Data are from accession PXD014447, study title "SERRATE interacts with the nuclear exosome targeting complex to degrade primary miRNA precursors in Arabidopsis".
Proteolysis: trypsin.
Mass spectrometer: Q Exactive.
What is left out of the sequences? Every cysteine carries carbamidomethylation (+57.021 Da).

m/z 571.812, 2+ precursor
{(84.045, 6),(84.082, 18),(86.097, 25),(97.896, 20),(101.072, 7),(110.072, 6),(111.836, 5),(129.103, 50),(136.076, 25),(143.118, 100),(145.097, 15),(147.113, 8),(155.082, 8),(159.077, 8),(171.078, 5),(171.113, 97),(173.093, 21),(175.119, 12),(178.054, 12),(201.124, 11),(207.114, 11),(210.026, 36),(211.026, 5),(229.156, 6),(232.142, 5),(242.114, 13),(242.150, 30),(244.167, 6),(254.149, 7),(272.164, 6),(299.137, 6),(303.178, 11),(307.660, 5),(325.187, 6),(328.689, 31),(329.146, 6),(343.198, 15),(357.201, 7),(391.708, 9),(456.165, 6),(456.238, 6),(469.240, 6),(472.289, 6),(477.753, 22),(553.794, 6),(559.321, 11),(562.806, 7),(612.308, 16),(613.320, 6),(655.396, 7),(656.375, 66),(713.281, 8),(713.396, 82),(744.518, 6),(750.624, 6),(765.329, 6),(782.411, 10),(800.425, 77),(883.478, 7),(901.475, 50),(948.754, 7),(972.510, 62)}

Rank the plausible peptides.
AVATSGPSSRPL [confident, 99%]

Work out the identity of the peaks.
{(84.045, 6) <unknown>,(84.082, 18) <unknown>,(86.097, 25) <imm L/I>,(97.896, 20) <unknown>,(101.072, 7) <unknown>,(110.072, 6) <unknown>,(111.836, 5) <unknown>,(129.103, 50) <unknown>,(136.076, 25) <unknown>,(143.118, 100) <a2>,(145.097, 15) <internal-AT-CO>,(147.113, 8) <unknown>,(155.082, 8) <internal-GP>,(159.077, 8) <unknown>,(171.078, 5) <unknown>,(171.113, 97) <b2>,(173.093, 21) <internal-AT>,(175.119, 12) <unknown>,(178.054, 12) <unknown>,(201.124, 11) <unknown>,(207.114, 11) <unknown>,(210.026, 36) <unknown>,(211.026, 5) <unknown>,(229.156, 6) <y2>,(232.142, 5) <unknown>,(242.114, 13) <internal-SGP>,(242.150, 30) <b3>,(244.167, 6) <unknown>,(254.149, 7) <unknown>,(272.164, 6) <unknown>,(299.137, 6) <unknown>,(303.178, 11) <unknown>,(307.660, 5) <unknown>,(325.187, 6) <b4-H2O>,(328.689, 31) <y6 2+>,(329.146, 6) <internal-SGPS>,(343.198, 15) <b4>,(357.201, 7) <y7 2+>,(391.708, 9) <y8-H2O 2+>,(456.165, 6) <unknown>,(456.238, 6) <unknown>,(469.240, 6) <b6-H2O>,(472.289, 6) <y4>,(477.753, 22) <y10-H2O 2+>,(553.794, 6) <unknown>,(559.321, 11) <y5>,(562.806, 7) <precursor-H2O 2+>,(612.308, 16) <unknown>,(613.320, 6) <unknown>,(655.396, 7) <unknown>,(656.375, 66) <y6>,(713.281, 8) <unknown>,(713.396, 82) <y7>,(744.518, 6) <unknown>,(750.624, 6) <unknown>,(765.329, 6) <unknown>,(782.411, 10) <y8-H2O>,(800.425, 77) <y8>,(883.478, 7) <unknown>,(901.475, 50) <y9>,(948.754, 7) <unknown>,(972.510, 62) <y10>}

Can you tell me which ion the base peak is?
m/z 143.118 is identified as a2, representing the first 2 residues (AV), charge 1+, minus CO.

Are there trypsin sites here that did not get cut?
Missed sites: 0.

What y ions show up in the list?
y2, y4, y5, y6, y7, y8, y9 and y10.

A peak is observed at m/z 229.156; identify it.
m/z 229.156 is due to y2, that is, the last 2 residues (PL), charge 1+.